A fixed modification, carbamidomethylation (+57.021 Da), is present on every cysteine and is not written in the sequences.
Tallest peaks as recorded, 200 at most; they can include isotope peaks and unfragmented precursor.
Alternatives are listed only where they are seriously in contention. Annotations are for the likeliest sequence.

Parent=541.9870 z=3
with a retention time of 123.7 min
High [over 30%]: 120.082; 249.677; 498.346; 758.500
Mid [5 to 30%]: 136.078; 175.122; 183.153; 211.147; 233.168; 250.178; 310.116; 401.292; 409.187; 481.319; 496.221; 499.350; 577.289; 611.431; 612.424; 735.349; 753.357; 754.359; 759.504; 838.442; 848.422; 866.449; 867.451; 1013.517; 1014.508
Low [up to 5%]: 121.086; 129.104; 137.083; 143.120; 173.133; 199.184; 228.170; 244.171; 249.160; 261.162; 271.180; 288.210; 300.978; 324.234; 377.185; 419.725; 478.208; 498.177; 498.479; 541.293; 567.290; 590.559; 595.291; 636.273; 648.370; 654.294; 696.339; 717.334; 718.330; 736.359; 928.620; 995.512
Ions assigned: [(175.122, "y1 +R"), (288.210, "y2 +L"), (401.292, "y3 +I"), (498.346, "y4 +P"), (249.677, "y4^2+"), (611.431, "y5 +L"), (758.500, "y6 +F"), (310.116, "b3 +GDH"), (409.187, "b4 +V"), (496.221, "b5 +S"), (595.291, "b6 +V"), (696.339, "b7 +T"), (753.357, "b8 +G"), (377.185, "b8^2+"), (866.449, "b9 +I"), (1013.517, "b10 +F"), (271.180, "y2-17"), (481.319, "y4-17"), (478.208, "b5-18"), (735.349, "b8-18"), (995.512, "b10-18"), (183.153, "LP-28 internal"), (211.147, "LP internal"), (233.168, "IF-28 internal"), (261.162, "IF internal"), (324.234, "LPI internal"), (120.082, "immonium F"), (121.086, "immonium F iso1"), (250.178, "y4^2+ iso1"), (499.350, "y4 iso1"), (754.359, "b8 iso1"), (759.504, "y6 iso1"), (867.451, "b9 iso1")]
Suggested sequence: GDHVSVTGIFLPILR - near certain
Chemical formula: C75H122N20O20; Precursor error: +15.2 ppm; Intensity explained: 84%; Protein's organism: Homo sapiens; Measured neutral mass: 1622.939 Da; Termini: one end was not made by the enzyme; Order taken from the database: G1-H3

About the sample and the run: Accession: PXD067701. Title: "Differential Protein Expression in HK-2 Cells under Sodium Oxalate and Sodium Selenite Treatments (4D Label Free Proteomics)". Source organism: Homo sapiens. Experimental condition: strain: HK-2; material: cells; treatment: sodium oxalate. Protein digestion was performed with trypsin. These are HCD spectra acquired on Q Exactive.